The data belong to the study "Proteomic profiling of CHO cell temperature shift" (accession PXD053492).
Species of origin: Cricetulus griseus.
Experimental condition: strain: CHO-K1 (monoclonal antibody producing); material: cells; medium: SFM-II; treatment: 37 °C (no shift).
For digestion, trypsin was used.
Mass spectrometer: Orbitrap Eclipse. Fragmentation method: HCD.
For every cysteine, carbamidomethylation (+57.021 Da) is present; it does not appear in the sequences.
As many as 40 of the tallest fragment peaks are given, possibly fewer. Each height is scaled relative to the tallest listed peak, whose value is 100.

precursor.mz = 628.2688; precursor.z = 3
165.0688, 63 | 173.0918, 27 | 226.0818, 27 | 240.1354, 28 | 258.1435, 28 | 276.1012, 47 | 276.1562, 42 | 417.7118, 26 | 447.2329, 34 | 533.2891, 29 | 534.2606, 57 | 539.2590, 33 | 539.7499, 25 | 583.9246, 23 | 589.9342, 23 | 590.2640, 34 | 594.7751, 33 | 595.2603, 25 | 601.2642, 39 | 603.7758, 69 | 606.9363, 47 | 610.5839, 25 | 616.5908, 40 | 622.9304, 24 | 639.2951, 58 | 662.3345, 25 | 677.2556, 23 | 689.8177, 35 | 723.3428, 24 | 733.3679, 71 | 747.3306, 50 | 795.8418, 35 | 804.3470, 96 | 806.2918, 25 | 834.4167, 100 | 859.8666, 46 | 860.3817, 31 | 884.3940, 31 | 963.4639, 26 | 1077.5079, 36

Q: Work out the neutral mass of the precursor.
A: In daltons, 1881.785, from (m/z − 1.00728) × 3.

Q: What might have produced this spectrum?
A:
1) M(ox)QNDTAENETAEKEEK (99%)

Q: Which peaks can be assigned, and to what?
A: [(173.0918, "int TA"), (258.1435, "y2-H2O"), (276.1012, "b2"), (276.1562, "y2"), (417.7118, "y7²⁺"), (533.2891, "y4"), (539.2590, "y9²⁺"), (594.7751, "y10-H2O²⁺"), (595.2603, "y10-NH3²⁺"), (603.7758, "y10²⁺"), (606.9363, "parent-CH4SO³⁺"), (639.2951, "y11²⁺"), (662.3345, "y5"), (677.2556, "b6"), (689.8177, "y12²⁺"), (733.3679, "y6"), (747.3306, "y13²⁺"), (795.8418, "y14-NH3²⁺"), (804.3470, "y14²⁺"), (806.2918, "b7"), (834.4167, "y7"), (859.8666, "y15-NH3²⁺"), (963.4639, "y8"), (1077.5079, "y9")]